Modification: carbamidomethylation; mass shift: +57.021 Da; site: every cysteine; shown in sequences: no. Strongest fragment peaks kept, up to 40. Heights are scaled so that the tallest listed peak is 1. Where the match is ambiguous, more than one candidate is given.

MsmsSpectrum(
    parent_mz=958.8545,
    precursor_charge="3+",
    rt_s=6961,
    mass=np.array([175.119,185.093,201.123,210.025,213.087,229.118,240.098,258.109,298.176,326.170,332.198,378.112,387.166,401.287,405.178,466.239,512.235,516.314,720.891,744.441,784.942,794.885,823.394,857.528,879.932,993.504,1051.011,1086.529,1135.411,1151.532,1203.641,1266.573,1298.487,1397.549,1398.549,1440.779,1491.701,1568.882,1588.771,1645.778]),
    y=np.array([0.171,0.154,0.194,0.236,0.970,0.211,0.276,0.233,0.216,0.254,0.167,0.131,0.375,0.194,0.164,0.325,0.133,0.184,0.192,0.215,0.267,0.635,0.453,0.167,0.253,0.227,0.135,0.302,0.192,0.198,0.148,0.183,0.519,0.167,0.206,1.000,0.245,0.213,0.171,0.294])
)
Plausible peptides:
1. IDLQNDYFAIIKPETQQINTVALAR (90%)
PTMs: none
Molecular formula: C129H208N34O40
Error: +4.5 ppm
Share of listed intensity explained: 25%
Bond coverage: 6 of 24
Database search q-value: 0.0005
Observed mass: 2873.542 Da
Fragment annotation:
175.119  y1
201.123  a2
229.118  b2
332.198  internal FAI
720.891  y13(2+)
744.441  y7
784.942  y14(2+)
857.528  y8
1440.779  y13
1568.882  y14

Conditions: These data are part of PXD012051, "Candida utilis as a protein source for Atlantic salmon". The biological source of the sample is Salmo salar. Conditions of this sample: material: blood plasma. Proteolysis was carried out with trypsin. Tandem mass spectra were obtained on Q Exactive.